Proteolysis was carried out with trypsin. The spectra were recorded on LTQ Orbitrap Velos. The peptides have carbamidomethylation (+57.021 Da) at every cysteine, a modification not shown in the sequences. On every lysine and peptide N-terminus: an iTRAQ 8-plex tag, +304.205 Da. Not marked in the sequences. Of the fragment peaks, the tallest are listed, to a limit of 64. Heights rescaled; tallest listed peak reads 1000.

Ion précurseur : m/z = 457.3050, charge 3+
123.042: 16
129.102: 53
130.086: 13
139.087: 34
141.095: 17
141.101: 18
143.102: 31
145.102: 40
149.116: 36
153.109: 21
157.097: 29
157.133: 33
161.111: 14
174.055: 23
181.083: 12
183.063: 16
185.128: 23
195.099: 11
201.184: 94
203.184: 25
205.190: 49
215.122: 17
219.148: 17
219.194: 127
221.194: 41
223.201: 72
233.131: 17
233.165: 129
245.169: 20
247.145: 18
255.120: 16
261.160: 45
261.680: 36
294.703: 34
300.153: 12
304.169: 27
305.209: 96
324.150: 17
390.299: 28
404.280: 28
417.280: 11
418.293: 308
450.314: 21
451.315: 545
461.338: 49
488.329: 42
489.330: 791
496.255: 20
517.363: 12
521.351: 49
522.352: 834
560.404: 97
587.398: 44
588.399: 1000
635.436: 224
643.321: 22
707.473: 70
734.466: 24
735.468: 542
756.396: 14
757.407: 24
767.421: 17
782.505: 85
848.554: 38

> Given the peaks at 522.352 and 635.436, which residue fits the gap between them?
Delta = 113.084; match: leucine or isoleucine (L/I) (residue mass 113.084).

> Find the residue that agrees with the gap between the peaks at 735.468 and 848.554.
The gap is 113.086, which matches leucine or isoleucine (L/I), residue mass 113.084.

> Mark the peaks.
451.315 -> y1 +K, 522.352 -> y2 +A, 261.680 -> y2(2+), 635.436 -> y3 +L, 782.505 -> y4 +F, 418.293 -> b1 +L, 489.330 -> b2 +A, 588.399 -> b3 +V, 735.468 -> b4 +F, 848.554 -> b5 +L, 390.299 -> a1, 461.338 -> a2, 560.404 -> a3, 707.473 -> a4, 157.133 -> LA-CO internal, 185.128 -> LA internal, 219.148 -> VF-CO internal, 233.165 -> FL-CO internal, 247.145 -> VF internal, 261.160 -> FL internal, 305.209 -> intact tag

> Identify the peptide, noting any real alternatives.
LAVFLAK (99%)

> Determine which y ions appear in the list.
y1, y2, y3 and y4.

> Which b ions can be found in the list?
b1, b2, b3, b4 and b5.

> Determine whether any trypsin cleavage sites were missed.
Zero missed sites.